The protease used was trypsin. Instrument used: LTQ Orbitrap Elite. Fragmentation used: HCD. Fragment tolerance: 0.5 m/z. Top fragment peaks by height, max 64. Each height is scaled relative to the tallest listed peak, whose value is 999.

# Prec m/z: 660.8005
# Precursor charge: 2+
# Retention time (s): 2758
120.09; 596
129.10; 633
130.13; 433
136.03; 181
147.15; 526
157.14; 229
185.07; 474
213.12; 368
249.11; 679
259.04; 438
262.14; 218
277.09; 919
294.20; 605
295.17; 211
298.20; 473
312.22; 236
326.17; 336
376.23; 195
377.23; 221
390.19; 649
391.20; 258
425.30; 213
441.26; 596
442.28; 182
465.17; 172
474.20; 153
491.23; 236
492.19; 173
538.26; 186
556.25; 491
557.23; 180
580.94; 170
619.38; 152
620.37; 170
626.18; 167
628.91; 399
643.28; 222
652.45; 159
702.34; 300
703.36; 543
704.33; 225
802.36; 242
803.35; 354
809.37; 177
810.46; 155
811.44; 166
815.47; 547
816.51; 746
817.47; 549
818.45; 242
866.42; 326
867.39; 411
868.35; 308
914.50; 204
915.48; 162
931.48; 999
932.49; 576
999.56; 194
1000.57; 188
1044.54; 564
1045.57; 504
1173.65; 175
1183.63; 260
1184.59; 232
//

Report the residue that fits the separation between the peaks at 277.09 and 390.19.
Observed difference: 113.10. Matching residue: leucine or isoleucine (L/I). Residue mass: 113.08.

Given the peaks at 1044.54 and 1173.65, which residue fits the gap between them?
Gap of 129.11 observed, consistent with residue mass 129.04 for glutamate (E).

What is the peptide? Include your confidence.
M[Oxidation]EINNFDFFK
ID confidence: high

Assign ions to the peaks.
y7 931.48, b2 277.09, a2 249.11, b3 390.19, y1-H2O 129.10, y2 294.20, y3 441.26, y7 iso1 932.49, y8 1044.54, y5 703.36, y1 147.15, y4 556.25, b2-H2O 259.04, y5 iso1 704.33, y7-NH3 914.50, y4-H2O 538.26, y3 iso1 442.28, y4 iso1 557.23, y9 1173.65

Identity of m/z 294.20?
At m/z 294.20: y2, corresponding to the last 2 residues (FK), charge 1+.

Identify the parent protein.
GHMP kinase N-terminal domain-containing protein (Ccel_1041, B8I9E3, Ruminiclostridium cellulolyticum), residues 1 to 10.

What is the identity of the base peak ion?
The m/z 931.48 peak is y7, meaning the last 7 residues (NNFDFFK), charge 1+.

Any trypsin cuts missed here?
Missed sites: 0.